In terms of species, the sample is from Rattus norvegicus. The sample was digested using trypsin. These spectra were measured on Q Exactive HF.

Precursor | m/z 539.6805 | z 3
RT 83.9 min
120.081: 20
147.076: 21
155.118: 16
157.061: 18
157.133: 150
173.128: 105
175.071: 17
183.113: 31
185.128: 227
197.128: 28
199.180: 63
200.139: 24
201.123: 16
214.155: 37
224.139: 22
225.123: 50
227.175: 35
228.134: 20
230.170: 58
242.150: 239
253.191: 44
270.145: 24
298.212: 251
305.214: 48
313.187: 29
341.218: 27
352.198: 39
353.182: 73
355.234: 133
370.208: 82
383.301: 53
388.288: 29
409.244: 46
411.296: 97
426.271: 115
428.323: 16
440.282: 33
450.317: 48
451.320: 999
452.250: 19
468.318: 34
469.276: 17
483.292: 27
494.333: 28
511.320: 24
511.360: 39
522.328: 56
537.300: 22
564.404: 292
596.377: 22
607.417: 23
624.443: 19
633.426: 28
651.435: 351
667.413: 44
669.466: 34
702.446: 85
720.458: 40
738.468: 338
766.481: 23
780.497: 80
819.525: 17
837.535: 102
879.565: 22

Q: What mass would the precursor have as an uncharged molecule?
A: 1616.020 Da, where the mass equals 3 times (m/z − 1.00728).

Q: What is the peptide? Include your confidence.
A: LALIQLQVSSIK[+304.2071]
Confidence: 99%

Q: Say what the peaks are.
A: SS-CO internal 147.076; SS-H2O internal 157.061; a2 157.133; SI-CO internal 173.128; SS internal 175.071; SI-H2O internal 183.113; b2 185.128; LI-CO internal 199.180; QV-CO internal 200.139; SI internal 201.123; IQ-CO internal 214.155; LI internal 227.175; QV internal 228.134; IQ internal 242.150; b3 298.212; whole tag 305.214; LQV internal 341.218; LIQ internal 355.234; QLQ internal 370.208; a4 383.301; b4 411.296; ALIQ internal 426.271; y1 451.320; LIQL internal 468.318; QLQV internal 469.276; IQLQ internal 483.292; b5-NH3 522.328; y2 564.404; y3-H2O 633.426; y3 651.435; y4-H2O 720.458; y4 738.468; b7 780.497; y5-H2O 819.525; y5 837.535; b8 879.565

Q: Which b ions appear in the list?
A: b2, b3, b4, b7 and b8.

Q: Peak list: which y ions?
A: y1, y2, y3, y4 and y5.

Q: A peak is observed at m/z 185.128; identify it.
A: The ion b2 accounts for m/z 185.128: the first 2 residues (LA), charge 1+.

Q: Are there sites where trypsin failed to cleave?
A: The peptide contains none.